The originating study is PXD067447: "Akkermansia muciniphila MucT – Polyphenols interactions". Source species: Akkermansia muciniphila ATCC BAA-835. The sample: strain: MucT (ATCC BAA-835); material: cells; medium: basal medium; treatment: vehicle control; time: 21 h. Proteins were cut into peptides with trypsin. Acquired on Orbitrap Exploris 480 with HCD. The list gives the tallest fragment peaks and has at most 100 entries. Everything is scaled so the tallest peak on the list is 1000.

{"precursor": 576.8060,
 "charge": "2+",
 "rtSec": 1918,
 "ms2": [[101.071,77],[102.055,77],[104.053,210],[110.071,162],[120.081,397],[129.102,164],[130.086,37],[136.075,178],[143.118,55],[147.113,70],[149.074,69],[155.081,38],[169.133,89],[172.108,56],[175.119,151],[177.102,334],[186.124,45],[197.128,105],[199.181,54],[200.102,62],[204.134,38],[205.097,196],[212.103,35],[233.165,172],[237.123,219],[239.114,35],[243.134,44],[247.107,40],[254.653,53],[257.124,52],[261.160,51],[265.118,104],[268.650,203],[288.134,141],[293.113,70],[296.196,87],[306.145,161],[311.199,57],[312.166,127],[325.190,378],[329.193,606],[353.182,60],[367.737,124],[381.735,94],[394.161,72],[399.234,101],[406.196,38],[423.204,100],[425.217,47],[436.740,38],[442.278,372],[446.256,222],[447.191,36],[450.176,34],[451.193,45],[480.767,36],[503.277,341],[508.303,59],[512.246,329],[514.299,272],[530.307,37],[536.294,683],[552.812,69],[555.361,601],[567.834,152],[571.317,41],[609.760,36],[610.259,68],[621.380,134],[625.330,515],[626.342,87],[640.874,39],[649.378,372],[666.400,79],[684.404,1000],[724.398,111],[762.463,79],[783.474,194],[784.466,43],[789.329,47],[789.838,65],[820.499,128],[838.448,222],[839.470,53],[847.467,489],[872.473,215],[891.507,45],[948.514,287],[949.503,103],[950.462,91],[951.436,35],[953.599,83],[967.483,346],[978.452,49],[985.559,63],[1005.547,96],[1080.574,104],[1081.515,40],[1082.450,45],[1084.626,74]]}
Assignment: GFTYELLPGR
Certainty: 0.99
Modifications: none
Molecular formula: C54H81N13O15
Calculated monoisotopic mass: 1151.5975 Da
Share of listed intensity explained: 36%
Bond coverage: 7 of 9
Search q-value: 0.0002
Source protein: Putative SAM-dependent methyltransferase (Amuc_1821, B2UN28)
Protein positions: 385-394
Organism: Akkermansia muciniphila
Marked peaks: 102.06 imm. E | 120.08 imm. F | 136.08 imm. Y | 175.12 y1 | 177.10 a2 | 205.10 b2 | 288.13 b3-H2O | 306.15 b3 | 312.17 y3-NH3 | 329.19 y3 | 394.16 TYE internal | 406.20 YEL internal | 442.28 y4 | 451.19 b4-H2O | 555.36 y5 | 666.40 y6-H2O | 684.40 y6 | 847.47 y7 | 948.51 y8
Another precursor seems to contribute: RLEHLIENVLSYSR [z=3] - 399.23 b3 | 425.22 y3 | 512.25 y4 | 536.29 b4 | 625.33 y5 | 649.38 b5 | 724.40 y6 | 762.46 b6 | 838.45 y7 | 891.51 b7 | 967.48 y8 | 1005.55 b8 | 1080.57 y9